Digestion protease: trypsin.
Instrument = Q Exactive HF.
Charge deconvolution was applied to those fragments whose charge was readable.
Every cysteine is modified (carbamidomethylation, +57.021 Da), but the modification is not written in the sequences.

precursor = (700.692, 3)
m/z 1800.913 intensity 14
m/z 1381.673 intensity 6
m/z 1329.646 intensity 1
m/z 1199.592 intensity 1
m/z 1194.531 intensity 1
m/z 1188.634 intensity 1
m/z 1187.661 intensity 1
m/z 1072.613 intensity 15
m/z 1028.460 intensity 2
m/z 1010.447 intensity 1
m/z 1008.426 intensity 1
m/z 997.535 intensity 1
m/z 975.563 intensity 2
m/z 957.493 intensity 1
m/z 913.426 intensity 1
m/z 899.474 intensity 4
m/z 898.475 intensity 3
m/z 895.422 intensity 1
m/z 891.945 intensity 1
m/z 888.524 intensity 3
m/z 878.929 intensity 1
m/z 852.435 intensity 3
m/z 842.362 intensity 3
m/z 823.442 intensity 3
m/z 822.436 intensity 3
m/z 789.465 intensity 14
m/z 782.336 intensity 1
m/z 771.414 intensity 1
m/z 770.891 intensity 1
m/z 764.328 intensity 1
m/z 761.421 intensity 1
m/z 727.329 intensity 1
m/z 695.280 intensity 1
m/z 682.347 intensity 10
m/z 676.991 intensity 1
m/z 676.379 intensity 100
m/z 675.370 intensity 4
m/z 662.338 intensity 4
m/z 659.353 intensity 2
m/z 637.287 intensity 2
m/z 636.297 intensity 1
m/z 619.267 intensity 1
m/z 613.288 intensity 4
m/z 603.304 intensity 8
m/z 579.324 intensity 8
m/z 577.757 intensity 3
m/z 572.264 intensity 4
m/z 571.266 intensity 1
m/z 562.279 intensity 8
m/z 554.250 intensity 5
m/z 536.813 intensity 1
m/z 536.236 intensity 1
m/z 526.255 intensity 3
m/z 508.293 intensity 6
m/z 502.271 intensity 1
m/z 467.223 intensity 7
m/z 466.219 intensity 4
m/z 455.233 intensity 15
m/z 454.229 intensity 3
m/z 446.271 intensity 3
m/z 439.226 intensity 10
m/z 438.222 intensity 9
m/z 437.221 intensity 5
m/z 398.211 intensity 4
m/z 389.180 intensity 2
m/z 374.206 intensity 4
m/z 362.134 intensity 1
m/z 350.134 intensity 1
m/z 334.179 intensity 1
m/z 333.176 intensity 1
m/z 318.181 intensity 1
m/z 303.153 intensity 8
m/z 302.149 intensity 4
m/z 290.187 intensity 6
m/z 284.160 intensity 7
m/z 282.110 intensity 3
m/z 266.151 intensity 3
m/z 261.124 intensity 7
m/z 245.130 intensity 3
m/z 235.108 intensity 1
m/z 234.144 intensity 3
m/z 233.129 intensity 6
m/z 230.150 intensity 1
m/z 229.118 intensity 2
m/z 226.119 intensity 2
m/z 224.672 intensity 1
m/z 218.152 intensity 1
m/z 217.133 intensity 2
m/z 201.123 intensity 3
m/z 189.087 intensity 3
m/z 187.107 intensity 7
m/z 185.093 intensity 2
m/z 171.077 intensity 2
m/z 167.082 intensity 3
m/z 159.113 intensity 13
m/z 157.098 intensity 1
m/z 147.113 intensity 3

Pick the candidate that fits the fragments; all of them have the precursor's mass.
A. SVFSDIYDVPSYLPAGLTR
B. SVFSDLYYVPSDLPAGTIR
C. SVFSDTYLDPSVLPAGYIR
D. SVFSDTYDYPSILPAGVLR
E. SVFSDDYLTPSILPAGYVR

Choice C, SVFSDTYLDPSVLPAGYIR. Tally of matched b and y ions: 5 for A, 5 for B, 16 for C, 5 for D and 9 for E.

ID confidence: 99%
Labelled peaks: 157.098: internal PS-CO | 159.113: a2+ | 167.082: internal PS-H2O | 185.093: internal PS | 187.107: b2+ | 201.123: internal LD-CO | 226.119: internal PAG | 229.118: internal LD | 235.108: internal FS | 266.151: internal PSV-H2O | 284.160: internal PSV | 334.179: b3+ | 350.134: internal FSD | 389.180: internal PAGY | 502.271: internal PAGYI | 508.293: y4+ | 536.236: b5+ | 536.813: y10++ | 579.324: y5+ | 619.267: b6-H2O+ | 637.287: b6+ | 659.353: y6-NH3+ | 676.379: y6+ | 782.336: b7-H2O+ | 789.465: y7+ | 888.524: y8+ | 895.422: b8-H2O+ | 913.426: b8+ | 957.493: y17++ | 975.563: y9+ | 1010.447: b9-H2O+ | 1028.460: b9+ | 1072.613: y10+ | 1187.661: y11+ | 1194.531: b11-H2O+